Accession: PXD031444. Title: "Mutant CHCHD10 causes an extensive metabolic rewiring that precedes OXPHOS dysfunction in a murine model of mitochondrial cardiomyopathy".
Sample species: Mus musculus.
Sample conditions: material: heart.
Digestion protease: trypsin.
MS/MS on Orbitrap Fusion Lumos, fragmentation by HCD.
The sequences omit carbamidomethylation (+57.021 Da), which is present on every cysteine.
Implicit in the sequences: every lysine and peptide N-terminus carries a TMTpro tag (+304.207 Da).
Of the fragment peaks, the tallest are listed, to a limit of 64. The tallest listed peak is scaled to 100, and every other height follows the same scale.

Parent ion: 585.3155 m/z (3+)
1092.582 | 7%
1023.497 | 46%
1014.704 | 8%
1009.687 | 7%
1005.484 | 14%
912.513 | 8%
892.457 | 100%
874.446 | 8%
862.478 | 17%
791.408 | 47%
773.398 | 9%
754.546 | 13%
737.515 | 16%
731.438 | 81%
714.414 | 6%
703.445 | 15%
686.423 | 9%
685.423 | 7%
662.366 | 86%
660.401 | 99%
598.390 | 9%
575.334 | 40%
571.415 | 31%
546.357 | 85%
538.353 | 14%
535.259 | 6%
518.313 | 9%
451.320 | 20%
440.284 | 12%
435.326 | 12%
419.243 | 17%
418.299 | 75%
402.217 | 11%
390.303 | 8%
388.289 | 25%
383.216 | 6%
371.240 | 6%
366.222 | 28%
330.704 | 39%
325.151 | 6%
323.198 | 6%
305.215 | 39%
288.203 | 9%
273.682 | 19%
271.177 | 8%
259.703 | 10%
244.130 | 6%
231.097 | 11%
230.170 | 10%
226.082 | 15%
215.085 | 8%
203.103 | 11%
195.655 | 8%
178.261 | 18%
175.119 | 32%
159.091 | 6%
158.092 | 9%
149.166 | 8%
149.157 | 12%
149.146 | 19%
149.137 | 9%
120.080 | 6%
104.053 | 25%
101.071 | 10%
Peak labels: 175.12 -> y1 +R | 288.20 -> y2 +L | 419.24 -> y3 +M | 518.31 -> y4 +V | 575.33 -> y5 +G | 662.37 -> y6 +S | 791.41 -> y7 +E | 892.46 -> y8 +T | 1023.50 -> y9 +M | 418.30 -> b1 +L | 546.36 -> b2 +Q | 660.40 -> b3 +N | 731.44 -> b4 +A | 862.48 -> b5 +M | 158.09 -> y1-NH3 | 271.18 -> y2-NH3 | 402.22 -> y3-NH3 | 773.40 -> y7-H2O | 874.45 -> y8-H2O | 1005.48 -> y9-H2O | 714.41 -> b4-NH3 | 390.30 -> a1 | 703.45 -> a4 | 203.10 -> int. TE-CO | 231.10 -> int. TE | 244.13 -> int. SGV | 101.07 -> Q immonium | 104.05 -> M immonium | 305.22 -> cleaved tag
Rank 1: LQNAMTESGVMLR
Probability: 0.99
Chemical formula: C67[13C]7H129N19[15N]2O23S2
Mass error: +3.4 ppm
Cleavages seen: 12 of 12
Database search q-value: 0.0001
Protein match: Large ribosomal subunit protein uL18m (Mrpl18, Q9CQL5)
Residues: 161-173
Taxon: Mus musculus